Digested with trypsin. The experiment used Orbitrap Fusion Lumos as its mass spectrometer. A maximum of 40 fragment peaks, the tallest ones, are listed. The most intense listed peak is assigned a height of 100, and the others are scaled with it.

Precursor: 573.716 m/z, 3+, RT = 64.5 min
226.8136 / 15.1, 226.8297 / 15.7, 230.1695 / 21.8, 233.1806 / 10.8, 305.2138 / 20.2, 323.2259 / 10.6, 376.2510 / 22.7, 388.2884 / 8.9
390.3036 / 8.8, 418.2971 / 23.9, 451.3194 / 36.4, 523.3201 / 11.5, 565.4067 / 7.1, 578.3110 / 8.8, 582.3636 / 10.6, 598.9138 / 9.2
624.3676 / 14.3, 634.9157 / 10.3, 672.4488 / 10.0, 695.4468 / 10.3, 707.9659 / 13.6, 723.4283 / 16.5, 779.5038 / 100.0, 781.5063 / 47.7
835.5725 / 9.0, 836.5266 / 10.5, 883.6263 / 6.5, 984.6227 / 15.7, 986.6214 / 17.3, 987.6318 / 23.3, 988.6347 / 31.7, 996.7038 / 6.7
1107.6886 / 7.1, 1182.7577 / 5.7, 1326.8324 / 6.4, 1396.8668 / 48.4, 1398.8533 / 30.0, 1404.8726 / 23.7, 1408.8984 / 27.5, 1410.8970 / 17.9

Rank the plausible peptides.
(+304.21)-AFTVIK(+304.21)K(+304.21) - 99%

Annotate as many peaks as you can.
451.3194 -> y_1, 883.6263 -> y_2, 996.7038 -> y_3, 598.9138 -> y_5²⁺, 672.4488 -> y_6²⁺, 376.2510 -> b_1, 523.3201 -> b_2, 624.3676 -> b_3, 723.4283 -> b_4, 836.5266 -> b_5, 634.9157 -> b_6²⁺, 305.2138 -> intact tag